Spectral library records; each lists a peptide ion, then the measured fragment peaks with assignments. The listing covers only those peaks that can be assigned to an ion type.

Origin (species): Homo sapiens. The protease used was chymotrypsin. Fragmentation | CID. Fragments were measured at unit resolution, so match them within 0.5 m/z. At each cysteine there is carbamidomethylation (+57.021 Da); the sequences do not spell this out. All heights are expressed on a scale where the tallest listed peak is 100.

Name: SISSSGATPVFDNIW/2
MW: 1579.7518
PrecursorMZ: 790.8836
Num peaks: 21
572.3 8 b7-H2O+
590.3 11 b7+
673.3 29 b8-H2O+
691.3 40 b8+
692.4 7 b8+ 13C
694.3 25 y5+
695.3 5 y5+ 13C
776.4 5 y6-NH3+
781.7 23 precursor-H2O++
869.5 8 b10-H2O+
887.4 18 b10+
888.5 4 b10+ 13C
890.4 100 y7+
891.4 25 y7+ 13C
991.5 39 y8+
992.5 10 y8+ 13C
1034.5 7 b11+
1119.6 7 y10+
1263.5 6 b13+
1376.7 34 b14+
1377.7 10 b14+ 13C
Certainty: 99%